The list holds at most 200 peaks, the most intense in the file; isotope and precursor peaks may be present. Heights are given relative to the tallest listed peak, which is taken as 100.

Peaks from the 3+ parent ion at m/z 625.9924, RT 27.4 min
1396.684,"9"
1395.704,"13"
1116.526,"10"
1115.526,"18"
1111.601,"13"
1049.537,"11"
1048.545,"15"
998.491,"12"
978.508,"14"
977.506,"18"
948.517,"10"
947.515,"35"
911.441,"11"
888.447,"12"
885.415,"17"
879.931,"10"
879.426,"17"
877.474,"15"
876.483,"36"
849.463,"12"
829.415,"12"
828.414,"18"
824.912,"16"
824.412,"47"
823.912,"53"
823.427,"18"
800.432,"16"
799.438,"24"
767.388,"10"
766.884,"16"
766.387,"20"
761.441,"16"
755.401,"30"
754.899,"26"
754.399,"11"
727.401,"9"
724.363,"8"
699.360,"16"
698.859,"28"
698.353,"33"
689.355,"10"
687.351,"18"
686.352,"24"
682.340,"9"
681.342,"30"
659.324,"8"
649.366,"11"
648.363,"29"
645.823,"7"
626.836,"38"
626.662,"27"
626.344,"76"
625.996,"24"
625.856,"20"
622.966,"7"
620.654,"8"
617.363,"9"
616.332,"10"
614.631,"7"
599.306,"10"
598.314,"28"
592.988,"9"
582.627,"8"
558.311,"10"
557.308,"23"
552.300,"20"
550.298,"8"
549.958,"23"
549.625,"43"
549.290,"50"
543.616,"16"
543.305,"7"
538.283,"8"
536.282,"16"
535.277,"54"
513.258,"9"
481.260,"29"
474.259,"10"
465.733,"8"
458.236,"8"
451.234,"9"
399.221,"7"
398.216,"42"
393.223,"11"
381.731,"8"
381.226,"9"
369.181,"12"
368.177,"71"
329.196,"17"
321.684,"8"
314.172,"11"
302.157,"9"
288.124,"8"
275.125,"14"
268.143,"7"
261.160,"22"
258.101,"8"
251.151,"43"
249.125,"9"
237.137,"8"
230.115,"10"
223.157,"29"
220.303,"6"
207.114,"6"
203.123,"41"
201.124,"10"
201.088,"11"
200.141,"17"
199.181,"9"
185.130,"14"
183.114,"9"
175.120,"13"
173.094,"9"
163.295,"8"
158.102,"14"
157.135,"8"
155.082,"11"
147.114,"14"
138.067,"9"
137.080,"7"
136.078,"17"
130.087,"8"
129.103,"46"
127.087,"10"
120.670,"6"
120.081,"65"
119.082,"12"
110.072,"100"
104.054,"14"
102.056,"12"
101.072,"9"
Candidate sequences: {"MVHIAEFTADLIHHNK": "near certain"}
Monoisotopic mass: 1874.9461 Da
Precursor error: +4.9 ppm
Backbone bonds with an ion: 14 of 15
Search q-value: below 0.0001
Source protein: 4Fe-4S ferredoxin, iron-sulphur binding, conserved site (DEACI_0673, A0A8S0WLJ0)
Position in protein: 367-382
Taxon: Acididesulfobacillus acetoxydans
What each peak is: Imm-E (102.06); Imm-M (104.05); Imm-H (110.07); Imm-F (120.08); y_1-H2O (129.10); y_1-NH3 (130.09); y_1 (147.11); int TA-H2O (155.08); int IA-CO (157.14); int TA (173.09); int IA (185.13); int AE (201.09); a_2 (203.12); int HI-CO (223.16); int VH (237.14); int FT (249.13); int HI (251.15); y_2 (261.16); y_4²⁺ (268.14); int HH (275.13); int IAE (314.17); b_3 (368.18); b_3 M+1 (369.18); y_6²⁺ (381.23); y_6²⁺ M+1 (381.73); y_3 (398.22); y_3 M+1 (399.22); int HIAE (451.23); y_8²⁺ (474.26); b_4 (481.26); y_4 (535.28); y_4 M+1 (536.28); y_14³⁺ (549.29); y_14³⁺ M+1 (549.63); y_14³⁺ M+2 (549.96); y_14³⁺ M+3 (550.30); b_5 (552.30); y_10²⁺ (598.31); p³⁺ (626.00); y_5 (648.36); y_5 M+1 (649.37); b_6 (681.34); b_6 M+1 (682.34); y_12-H2O²⁺ (689.36); y_12²⁺ (698.35); y_12²⁺ M+1 (698.86); y_12²⁺ M+2 (699.36); y_13²⁺ (754.90); y_13²⁺ M+1 (755.40); y_6 (761.44); y_14²⁺ (823.43); b_7 (828.41); b_7 M+1 (829.42); y_7 (876.48); b_8-H2O (911.44); y_8 (947.52); y_8 M+1 (948.52); y_9 (1048.55); b_10 (1115.53); b_10 M+1 (1116.53); y_12 (1395.70)

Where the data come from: The sample is from Acididesulfobacillus acetoxydans. Conditions of this sample: strain: DSM 29876; material: cells; medium: anoxic basal medium with glycerol and yeast extract; time: mid-exponential phase; treatment: nitrate as electron acceptor (20 mM nitrate). The protease used was trypsin. Which instrument and fragmentation? Orbitrap Exploris 480 and HCD.